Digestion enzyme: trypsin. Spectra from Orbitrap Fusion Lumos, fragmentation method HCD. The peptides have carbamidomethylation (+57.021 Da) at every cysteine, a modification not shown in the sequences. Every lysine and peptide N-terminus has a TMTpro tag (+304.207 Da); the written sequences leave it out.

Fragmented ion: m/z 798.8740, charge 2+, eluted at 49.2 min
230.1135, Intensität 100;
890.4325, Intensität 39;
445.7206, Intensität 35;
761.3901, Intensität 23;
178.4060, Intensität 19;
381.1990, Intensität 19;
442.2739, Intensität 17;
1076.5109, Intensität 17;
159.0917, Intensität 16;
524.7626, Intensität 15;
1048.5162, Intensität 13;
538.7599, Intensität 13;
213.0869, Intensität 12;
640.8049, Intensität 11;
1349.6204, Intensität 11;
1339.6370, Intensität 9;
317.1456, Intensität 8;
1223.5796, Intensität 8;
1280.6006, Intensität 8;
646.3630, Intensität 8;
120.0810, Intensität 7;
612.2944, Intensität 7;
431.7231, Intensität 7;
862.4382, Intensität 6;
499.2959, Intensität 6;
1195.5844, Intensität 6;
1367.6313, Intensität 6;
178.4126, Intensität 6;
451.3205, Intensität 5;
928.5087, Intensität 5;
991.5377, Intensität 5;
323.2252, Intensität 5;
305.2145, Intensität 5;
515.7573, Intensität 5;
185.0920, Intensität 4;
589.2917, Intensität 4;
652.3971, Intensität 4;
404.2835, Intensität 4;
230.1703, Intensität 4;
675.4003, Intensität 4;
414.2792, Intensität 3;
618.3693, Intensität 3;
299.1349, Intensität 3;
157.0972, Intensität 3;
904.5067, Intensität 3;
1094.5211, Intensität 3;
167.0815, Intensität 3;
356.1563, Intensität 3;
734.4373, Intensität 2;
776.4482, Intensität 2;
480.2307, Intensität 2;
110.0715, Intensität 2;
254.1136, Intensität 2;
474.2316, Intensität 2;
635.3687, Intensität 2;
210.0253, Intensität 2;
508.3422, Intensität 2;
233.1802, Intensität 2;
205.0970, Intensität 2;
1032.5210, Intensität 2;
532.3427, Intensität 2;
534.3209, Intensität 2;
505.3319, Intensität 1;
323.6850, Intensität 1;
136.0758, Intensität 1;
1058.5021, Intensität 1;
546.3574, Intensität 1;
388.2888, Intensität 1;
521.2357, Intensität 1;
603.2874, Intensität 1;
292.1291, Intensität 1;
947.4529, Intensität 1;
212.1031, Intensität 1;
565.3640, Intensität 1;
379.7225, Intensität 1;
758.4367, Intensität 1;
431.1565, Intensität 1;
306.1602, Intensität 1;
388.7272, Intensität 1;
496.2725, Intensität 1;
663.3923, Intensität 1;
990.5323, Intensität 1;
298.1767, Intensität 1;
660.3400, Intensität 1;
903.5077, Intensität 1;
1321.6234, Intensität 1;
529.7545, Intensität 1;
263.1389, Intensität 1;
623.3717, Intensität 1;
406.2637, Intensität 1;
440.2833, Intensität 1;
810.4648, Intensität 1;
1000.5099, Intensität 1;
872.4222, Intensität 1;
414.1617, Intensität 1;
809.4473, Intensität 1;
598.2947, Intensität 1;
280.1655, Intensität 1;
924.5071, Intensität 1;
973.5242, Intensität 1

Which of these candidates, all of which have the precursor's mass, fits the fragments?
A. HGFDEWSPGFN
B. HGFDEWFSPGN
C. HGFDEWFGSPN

Candidate C. For the b and y ions, the match counts are 9 for A, 11 for B and 16 for C.

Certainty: confident
Ion assignments: immonium H 110.07, immonium F 120.08, int. SP-CO 157.10, immonium W 159.09, int. SP-H2O 167.08, int. SP 185.09, int. GF 205.10, y2-H2O+ 212.10, y2-NH3+ 213.09, y2+ 230.11, int. FGS 292.13, y3-H2O+ 299.13, cleaved tag 305.21, y3+ 317.15, y4-H2O+ 356.16, a1+ 414.28, int. DEW 431.16, b1+ 442.27, b5++ 445.72, b2+ 499.30, y5+ 521.24, b6-H2O++ 529.75, b6++ 538.76, b7-H2O++ 603.29, b7++ 612.29, a3+ 618.37, b8++ 640.80, b3+ 646.36, b4+ 761.39, a5+ 862.44, b5-H2O+ 872.42, b5+ 890.43, a6+ 1048.52, b6-H2O+ 1058.50, b6+ 1076.51, a7+ 1195.58, b7+ 1223.58, b8+ 1280.60, a9+ 1339.64, b9-H2O+ 1349.62, b9+ 1367.63